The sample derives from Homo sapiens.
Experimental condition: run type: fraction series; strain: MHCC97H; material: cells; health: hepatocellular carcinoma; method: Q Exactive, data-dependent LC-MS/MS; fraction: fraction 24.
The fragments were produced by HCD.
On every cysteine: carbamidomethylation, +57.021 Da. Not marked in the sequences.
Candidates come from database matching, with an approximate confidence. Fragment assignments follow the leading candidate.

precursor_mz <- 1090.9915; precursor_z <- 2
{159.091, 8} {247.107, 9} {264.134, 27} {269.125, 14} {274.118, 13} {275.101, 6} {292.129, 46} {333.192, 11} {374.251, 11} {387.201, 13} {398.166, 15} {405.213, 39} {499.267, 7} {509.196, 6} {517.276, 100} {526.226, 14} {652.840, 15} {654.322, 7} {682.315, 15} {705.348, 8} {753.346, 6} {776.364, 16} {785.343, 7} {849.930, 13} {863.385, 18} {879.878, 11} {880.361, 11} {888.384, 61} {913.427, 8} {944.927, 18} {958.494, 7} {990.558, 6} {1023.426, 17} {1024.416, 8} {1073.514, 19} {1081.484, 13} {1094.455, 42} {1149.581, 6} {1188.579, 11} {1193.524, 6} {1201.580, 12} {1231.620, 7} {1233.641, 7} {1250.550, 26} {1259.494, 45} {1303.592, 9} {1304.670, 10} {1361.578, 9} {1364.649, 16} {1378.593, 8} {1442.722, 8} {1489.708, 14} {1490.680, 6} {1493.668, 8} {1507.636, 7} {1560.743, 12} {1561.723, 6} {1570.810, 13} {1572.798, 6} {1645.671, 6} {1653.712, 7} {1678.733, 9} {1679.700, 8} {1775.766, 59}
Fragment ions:
- 333.192: y2
- 517.276: y4
- 776.364: y7
- 863.385: y8
- 1023.426: y9
- 1094.455: y10
- 1193.524: y11
- 1250.550: y12
- 1378.593: y13
- 1507.636: y14
- 1775.766: y17
- 888.384: y17²⁺
- 944.927: y18²⁺
- 292.129: b2
- 405.213: b3
- 499.267: y4-H2O
- 1361.578: y13-NH3
- 879.878: y17-NH3²⁺
- 274.118: b2-H2O
- 275.101: b2-NH3
- 387.201: b3-H2O
- 785.343: b7-NH3
- 264.134: a2
- 1081.484: precursor-H2O²⁺
- 269.125: internal PGN
- 398.166: internal PGNE
- 526.226: internal PGNEQ
- 159.091: W immonium
Candidate: QYLPGNEQGVACSGSDPSWK at M+1
How sure: probable
Elemental formula: C93H138N26O33S | Monoisotopic mass: 2178.9640 Da | Explained intensity: 62% | Precursor neutral mass: 2179.968 Da (M+1 peak) | Order not fixed by the main ion series: Q1-Y2, P4-N6, G14-D16, P17-S18, W19-K20